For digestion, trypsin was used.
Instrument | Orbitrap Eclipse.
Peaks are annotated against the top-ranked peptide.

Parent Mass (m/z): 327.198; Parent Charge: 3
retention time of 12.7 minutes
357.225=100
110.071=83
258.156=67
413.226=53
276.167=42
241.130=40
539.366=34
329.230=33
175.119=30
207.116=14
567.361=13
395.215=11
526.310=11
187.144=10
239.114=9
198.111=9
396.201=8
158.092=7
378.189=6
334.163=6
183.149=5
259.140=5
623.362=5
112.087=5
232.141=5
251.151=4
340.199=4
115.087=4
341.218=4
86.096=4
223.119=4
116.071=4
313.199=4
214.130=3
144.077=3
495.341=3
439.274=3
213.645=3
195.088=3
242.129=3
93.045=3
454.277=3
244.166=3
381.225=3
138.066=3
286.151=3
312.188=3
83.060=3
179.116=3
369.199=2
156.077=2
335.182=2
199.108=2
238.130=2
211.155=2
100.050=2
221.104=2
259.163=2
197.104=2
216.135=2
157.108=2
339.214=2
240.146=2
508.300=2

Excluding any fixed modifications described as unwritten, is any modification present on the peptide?
The answer is no.

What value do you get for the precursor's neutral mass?
Mass (neutral) 978.572 Da, computed as (m/z − 1.00728) × 3.

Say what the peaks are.
y1 +R: 175.119
y2 +T: 276.167
y3 +H: 413.226
y3²⁺: 207.116
y4 +L: 526.310
y5 +P: 623.362
y5²⁺: 312.188
b2 +TR: 258.156
b3 +V: 357.225
b3²⁺: 179.116
b4 +P: 454.277
b5 +L: 567.361
y1-H2O: 157.108
y1-NH3: 158.092
y2-NH3: 259.140
y3-H2O: 395.215
y3-NH3: 396.201
y3-H2O²⁺: 198.111
y4-H2O: 508.300
b2-H2O: 240.146
b2-NH3: 241.130
b3-H2O: 339.214
b3-NH3: 340.199
a3: 329.230
a5: 539.366
int. HT-H2O: 221.104
int. HT: 239.114
int. LH: 251.151
imm(L/I): 86.096
imm(H): 110.071
imm(R-NH3): 112.087

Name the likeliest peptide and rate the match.
TRVPLHTR
Certainty: 0.99
Other contenders: none close

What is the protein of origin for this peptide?
Rhoptry protein 4 (ROP4, Q5Y808), residues 138 to 145 (not unique: other genes encoding it, 17).

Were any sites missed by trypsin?
Count: 1. Location: after R2.

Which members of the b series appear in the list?
b2, b3, b4 and b5.

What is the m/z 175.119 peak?
The ion y1 gives the peak at m/z 175.119; it corresponds to the last residue (R), charge 1+.